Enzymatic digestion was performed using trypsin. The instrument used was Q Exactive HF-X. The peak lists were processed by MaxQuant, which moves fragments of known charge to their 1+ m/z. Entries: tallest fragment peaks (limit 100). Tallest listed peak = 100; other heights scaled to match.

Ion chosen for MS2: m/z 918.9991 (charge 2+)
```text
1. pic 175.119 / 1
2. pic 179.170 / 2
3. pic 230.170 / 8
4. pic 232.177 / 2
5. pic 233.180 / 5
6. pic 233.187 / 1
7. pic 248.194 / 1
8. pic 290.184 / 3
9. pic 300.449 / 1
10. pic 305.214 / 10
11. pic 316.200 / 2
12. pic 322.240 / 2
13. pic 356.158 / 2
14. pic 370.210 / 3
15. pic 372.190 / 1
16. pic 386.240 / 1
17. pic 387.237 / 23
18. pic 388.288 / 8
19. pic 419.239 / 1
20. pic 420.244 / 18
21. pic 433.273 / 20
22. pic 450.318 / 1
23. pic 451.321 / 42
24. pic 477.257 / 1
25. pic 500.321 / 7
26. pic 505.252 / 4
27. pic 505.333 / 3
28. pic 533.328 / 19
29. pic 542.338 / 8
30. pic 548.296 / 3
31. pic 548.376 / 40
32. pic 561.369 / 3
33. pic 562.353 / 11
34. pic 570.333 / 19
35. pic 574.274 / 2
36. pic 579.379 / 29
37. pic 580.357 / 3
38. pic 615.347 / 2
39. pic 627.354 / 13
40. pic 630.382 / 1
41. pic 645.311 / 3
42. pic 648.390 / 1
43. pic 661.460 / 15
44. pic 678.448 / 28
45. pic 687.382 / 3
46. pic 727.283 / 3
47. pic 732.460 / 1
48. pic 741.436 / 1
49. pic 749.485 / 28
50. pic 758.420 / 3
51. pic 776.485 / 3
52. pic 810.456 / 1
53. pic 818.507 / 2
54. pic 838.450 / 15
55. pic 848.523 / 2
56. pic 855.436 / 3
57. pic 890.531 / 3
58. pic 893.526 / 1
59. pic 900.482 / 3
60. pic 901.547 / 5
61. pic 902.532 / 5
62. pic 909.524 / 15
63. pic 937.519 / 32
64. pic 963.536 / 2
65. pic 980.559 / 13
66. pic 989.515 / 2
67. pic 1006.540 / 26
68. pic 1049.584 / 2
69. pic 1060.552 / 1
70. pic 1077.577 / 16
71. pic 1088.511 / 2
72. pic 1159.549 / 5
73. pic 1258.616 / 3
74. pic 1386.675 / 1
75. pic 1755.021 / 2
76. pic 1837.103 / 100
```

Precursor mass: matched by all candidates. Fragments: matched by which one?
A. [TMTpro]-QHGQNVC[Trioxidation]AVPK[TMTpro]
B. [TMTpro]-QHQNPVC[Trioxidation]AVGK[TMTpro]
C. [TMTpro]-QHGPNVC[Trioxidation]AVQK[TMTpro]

C, [TMTpro]-QHGPNVC[Trioxidation]AVQK[TMTpro]. The b and y ions that match come to 7 for A, 6 for B and 14 for C.

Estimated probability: 0.90
Peak annotations: 451.321 = y1+, 937.519 = b6+, 579.379 = y2+, 749.485 = y4+, 678.448 = y3+, 433.273 = b1+, 570.333 = b2+, 909.524 = a6+, 838.450 = b5+, 627.354 = b3+, 562.353 = y2-NH3+, 305.214 = intact tag, 542.338 = a2+, 1159.549 = b8+, 561.369 = y2-H2O+, 900.482 = y5+, 1258.616 = b9+, 1088.511 = b7+, 810.456 = a5+, 732.460 = y4-NH3+, 1386.675 = b10+